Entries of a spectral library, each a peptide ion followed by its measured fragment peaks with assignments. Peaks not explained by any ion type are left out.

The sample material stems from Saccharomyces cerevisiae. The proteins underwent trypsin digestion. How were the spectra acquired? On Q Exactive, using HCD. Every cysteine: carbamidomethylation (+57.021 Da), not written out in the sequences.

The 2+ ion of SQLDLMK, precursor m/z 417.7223
60.0449	19	a1
84.0446	2	Imm-Q-NH3
84.0811	4	Imm-K-NH3
86.0967	100	Imm-L/I
101.0712	3	Imm-Q
104.0528	5	Imm-M
129.1020	12	y1-H2O
130.0860	5	y1-NH3
147.1124	12	y1
199.0711	2	b2-NH3
216.0972	12	b2
278.1525	8	y2
342.2039	6	internal LDL
391.2361	4	y3
506.2626	4	y4
619.3466	9	y5
730.3786	2	y6-NH3
ID confidence: very strong

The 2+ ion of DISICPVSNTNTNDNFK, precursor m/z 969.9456
147.1123	2	y1
169.1333	7	internal PV-CO
197.1272	3	internal PV
201.1229	47	a2
216.0971	6	internal NT
229.1177	32	b2
274.1220	6	internal IC
294.1782	5	y2
298.1388	74	b3-H2O
316.1501	33	b3
357.1584	22	internal CPV
361.1518	7	internal SIC
411.2207	36	b4-H2O
523.2511	4	y4
637.2917	5	y5
738.3347	15	y6
852.3836	5	y7
1050.4542	7	y9-NH3
1067.4664	8	y9
1154.5067	41	y10
1333.6014	6	y12-NH3
1350.6222	100	y12
1493.6371	6	y13-NH3
1510.6500	26	y13
ID confidence: very strong

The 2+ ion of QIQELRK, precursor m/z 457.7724
84.0447	37	Imm-E-H2O
84.0811	61	Imm-K-NH3
86.0967	86	Imm-L/I
101.0711	38	a1
102.0550	18	Imm-E
129.1019	100	y1-H2O
130.0861	25	y1-NH3
147.1124	48	y1
214.1545	37	a2
224.1388	12	b2-H2O
225.1225	12	b2-NH3
242.1496	9	b2
303.2118	9	y2
328.1972	16	y5-H2O^2+
328.6879	17	y5-NH3^2+
384.7202	27	b6^2+
416.2979	12	y3
448.7680	37	prec-H2O^2+
449.2649	44	prec-NH3^2+
545.3364	17	y4
656.3729	10	y5-NH3
673.3964	31	y5
ID confidence: very strong

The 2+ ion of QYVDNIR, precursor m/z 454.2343
72.0813	100	Imm-V
84.0445	20	Imm-Q-NH3
86.0970	69	Imm-L/I
88.0396	8	Imm-D
101.0710	14	a1
112.0868	4	Imm-R-NH3
136.0759	37	Imm-Y
158.0922	7	y1-NH3
175.1174	31	y1
215.1014	5	internal VD
264.1339	17	a2
274.1160	18	b2-H2O
288.2015	9	y2
292.1271	6	b2
385.2189	5	y3-NH3
402.2439	41	y3
445.2328	51	prec-H2O^2+
488.2155	6	b4-H2O
517.2738	65	y4
602.2531	4	b5-H2O
616.3333	54	y5
779.3945	4	y6
ID confidence: very strong